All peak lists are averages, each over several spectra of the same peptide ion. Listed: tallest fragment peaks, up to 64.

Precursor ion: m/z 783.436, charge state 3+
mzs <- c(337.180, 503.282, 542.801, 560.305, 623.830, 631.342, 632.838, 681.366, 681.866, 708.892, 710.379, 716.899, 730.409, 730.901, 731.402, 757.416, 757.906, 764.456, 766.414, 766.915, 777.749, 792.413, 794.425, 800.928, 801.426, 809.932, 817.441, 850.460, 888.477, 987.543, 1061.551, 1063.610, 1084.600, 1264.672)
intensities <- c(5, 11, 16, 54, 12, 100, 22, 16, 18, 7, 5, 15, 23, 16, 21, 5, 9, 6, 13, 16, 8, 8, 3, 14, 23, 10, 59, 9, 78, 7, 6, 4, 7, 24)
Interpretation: LLSSLLHLDASNPVASVAGGALSR
Certainty: fairly high, 90%
Close rivals: none in contention
Modifications: none
Calculated mass: 2347.2860 Da
Stretches of unproven order: S3-H7, L8-N12, G20-R24
Peak annotations:
503.28: y5
560.31: y6
631.34: y7
730.41: y8
817.44: y9
888.48: y10
987.54: y11
1084.60: y12
542.80: y12 2+
1061.55: y22 2+
764.46: b7
1264.67: b12
632.84: b12 2+
681.37: b13 2+
730.90: b14 2+
766.41: b15 2+
809.93: b16 2+
623.83: b12-H2O 2+
757.42: b15-H2O 2+
757.91: b15-NH3 2+
800.93: b16-H2O 2+
801.43: b16-NH3 2+
850.46: b17-H2O 2+
777.75: p-NH3 3+
681.87: b13 2+ iso1
731.40: b14 2+ iso1
766.92: b15 2+ iso1

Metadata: Material from Zea mays was analysed. Acquired with CID fragmentation.